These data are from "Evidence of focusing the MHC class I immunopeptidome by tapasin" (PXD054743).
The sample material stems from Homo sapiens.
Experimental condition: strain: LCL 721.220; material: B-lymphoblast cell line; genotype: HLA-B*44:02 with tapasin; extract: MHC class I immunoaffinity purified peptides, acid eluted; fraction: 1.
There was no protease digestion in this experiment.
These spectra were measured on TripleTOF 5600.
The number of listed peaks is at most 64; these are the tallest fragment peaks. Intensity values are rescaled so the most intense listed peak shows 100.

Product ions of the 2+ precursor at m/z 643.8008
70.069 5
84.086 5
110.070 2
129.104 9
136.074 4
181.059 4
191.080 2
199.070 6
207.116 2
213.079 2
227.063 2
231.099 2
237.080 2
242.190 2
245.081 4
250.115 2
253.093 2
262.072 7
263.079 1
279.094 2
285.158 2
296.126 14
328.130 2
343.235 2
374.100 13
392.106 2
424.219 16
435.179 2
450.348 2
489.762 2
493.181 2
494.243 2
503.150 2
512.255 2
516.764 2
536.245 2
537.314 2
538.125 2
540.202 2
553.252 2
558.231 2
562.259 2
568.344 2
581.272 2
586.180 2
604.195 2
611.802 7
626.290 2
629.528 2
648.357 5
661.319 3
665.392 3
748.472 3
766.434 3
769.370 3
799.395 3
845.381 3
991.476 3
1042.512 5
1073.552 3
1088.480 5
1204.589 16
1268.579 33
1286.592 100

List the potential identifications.
EDM(ox)ETKIKNY
Posterior probability: 99%

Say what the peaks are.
[(136.074, "imm(Y)"), (227.063, "b2-H2O+"), (245.081, "b2+"), (279.094, "y2-NH3+"), (296.126, "y2+"), (343.235, "internal TKI"), (374.100, "b3-H2O+"), (392.106, "b3+"), (424.219, "y3+"), (503.150, "b4-H2O+"), (604.195, "b5-H2O+"), (611.802, "parent-CH4SO++"), (665.392, "y5+"), (766.434, "y6+"), (845.381, "b7-H2O+"), (991.476, "b8+"), (1042.512, "y8+"), (1088.480, "b9-NH3+"), (1286.592, "parent+")]

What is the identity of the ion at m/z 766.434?
m/z 766.434 represents y6+, namely the last 6 residues (TKIKNY), charge 1+.

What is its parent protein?
Cytochrome c oxidase subunit 6B1 (COX6B1, P14854), residues 3 to 12.

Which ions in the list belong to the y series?
y2, y3, y5, y6 and y8.

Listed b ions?
b2, b3 and b8.